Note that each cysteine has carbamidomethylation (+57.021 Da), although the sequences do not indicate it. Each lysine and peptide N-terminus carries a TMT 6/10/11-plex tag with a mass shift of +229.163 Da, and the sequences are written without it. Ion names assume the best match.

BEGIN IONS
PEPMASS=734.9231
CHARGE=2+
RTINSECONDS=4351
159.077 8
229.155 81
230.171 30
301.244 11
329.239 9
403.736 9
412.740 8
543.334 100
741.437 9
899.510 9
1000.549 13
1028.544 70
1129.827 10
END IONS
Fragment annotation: 229.155 is y2 | 329.239 is b1 | 543.334 is b3 | 741.437 is b5 | 899.510 is b7 | 1028.544 is b8 | 301.244 is a1 | 1000.549 is a8 | 159.077 is internal-TG | 230.171 is whole tag
Suggested sequence: VVDPTTGEIVPL
ID confidence: high
Elemental formula: C64[13C]4H114N13[15N]O21
Precursor mass error: -4.8 ppm
Cleavages seen: 6 of 11
Precursor neutral mass: 1467.832 Da
Termini: one end was not made by the enzyme
Stretches of unproven order: V2-D3, P4-T5, T6-G7, I9-V10, P11-L12

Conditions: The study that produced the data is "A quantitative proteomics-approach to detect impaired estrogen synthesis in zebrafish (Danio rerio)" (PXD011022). Material from Danio rerio was analysed. Sample conditions: material: liver; time: 21 days exposure. Digested with trypsin. Acquisition was done on Q Exactive.